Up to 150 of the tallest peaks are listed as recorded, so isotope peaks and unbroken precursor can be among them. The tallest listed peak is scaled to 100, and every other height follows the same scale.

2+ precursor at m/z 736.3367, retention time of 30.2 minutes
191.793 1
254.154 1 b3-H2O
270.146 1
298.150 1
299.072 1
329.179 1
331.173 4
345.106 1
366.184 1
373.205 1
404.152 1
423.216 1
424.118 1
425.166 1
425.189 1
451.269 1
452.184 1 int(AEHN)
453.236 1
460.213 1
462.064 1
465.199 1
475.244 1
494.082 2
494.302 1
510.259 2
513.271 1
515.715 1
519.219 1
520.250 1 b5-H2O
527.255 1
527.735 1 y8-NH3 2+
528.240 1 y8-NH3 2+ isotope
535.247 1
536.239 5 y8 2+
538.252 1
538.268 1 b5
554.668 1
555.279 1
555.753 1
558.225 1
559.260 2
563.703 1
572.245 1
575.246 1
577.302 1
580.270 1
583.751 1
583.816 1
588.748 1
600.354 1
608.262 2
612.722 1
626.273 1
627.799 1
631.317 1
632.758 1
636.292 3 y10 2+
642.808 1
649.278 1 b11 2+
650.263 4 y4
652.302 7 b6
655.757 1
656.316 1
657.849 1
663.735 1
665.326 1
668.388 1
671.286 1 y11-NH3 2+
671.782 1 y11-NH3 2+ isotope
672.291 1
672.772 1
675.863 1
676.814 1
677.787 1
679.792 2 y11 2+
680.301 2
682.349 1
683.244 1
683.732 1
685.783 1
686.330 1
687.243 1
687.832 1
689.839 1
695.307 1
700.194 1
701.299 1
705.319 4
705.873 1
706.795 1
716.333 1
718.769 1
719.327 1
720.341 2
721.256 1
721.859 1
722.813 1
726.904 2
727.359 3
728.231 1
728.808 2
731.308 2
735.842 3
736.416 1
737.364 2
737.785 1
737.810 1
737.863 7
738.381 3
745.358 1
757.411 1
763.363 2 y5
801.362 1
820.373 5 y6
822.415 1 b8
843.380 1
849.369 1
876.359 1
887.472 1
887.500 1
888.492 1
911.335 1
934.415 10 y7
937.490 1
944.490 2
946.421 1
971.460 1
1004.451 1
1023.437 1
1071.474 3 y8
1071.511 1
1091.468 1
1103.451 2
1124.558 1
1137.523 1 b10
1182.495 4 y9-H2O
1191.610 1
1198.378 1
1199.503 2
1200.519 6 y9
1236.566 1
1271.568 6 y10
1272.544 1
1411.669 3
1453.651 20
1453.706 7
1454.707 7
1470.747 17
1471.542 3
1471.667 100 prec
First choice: LSAEHNGLWEC[+57.0215]R, probability 99%
Monoisotopic mass: 1470.6674 Da | Precursor error: -5.8 ppm | Explained intensity: 46%

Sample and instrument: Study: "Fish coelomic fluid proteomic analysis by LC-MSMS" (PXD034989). Digestion enzyme: trypsin. Mass spectrometer: timsTOF Pro.